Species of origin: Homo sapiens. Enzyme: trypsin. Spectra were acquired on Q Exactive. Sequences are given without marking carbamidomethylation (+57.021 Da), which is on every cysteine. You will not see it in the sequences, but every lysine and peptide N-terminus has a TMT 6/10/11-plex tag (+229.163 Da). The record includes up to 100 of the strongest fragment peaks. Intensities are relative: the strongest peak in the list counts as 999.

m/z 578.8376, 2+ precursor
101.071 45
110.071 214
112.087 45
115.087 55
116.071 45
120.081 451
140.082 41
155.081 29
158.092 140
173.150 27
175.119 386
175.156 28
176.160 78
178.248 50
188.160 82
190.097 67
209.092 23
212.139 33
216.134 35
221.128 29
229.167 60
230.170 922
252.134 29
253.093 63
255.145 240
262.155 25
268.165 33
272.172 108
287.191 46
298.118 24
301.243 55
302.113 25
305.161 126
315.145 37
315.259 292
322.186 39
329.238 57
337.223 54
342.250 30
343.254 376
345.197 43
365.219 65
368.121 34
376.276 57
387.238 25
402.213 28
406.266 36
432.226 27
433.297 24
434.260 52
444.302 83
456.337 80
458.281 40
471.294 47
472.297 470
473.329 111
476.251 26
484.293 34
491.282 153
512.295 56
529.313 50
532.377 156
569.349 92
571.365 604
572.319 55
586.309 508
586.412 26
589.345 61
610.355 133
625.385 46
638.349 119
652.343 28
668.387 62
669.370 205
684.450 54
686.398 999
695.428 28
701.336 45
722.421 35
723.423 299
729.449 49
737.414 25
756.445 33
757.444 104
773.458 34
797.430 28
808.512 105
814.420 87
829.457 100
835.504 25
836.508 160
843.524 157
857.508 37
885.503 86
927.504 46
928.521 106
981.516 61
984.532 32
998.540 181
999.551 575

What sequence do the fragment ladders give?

The neutral mass calculated from the precursor m/z 578.8376 and charge 2+ is 1155.661 Da.

y series from the C-terminal end, starting value H2O + H+ (19.018):
y1 175.119: +156.101 = R
y2 272.172: +97.053 = P
y4 586.309: +314.137 = a gap (could be Q + W, in either order)
y5 701.336: +115.027 = D
y6 814.420: +113.084 = L/I
Beyond the last y ion, up to the whole peptide (MH+): 342.25 = L/I with the terminal +229.16

Start at 1.007 (a proton) and follow the b series from the N-terminus:
b1 343.254: +342.247 = L/I with the terminal +229.16
b2 456.337: +113.083 = L/I
b3 571.365: +115.028 = D
b4 757.444: +186.079 = W
b5 885.503: +128.059 = Q
Final b -> MH+ less water: 253.15 = a gap (could be P + R, in either order)

We match the spectrum to ILDWQPR, calculated mass 1155.660 Da. These steps cannot tell L from I.

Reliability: confident, 99%
Fragment matches: 101.071: immonium Q | 112.087: immonium R-NH3 | 158.092: y1-NH3 | 175.119: y1 | 230.170: whole tag | 255.145: y2-NH3 | 272.172: y2 | 315.259: a1 | 343.254: b1 | 456.337: b2 | 571.365: b3 | 586.309: y4 | 701.336: y5 | 729.449: a4 | 757.444: b4 | 814.420: y6 | 857.508: a5 | 885.503: b5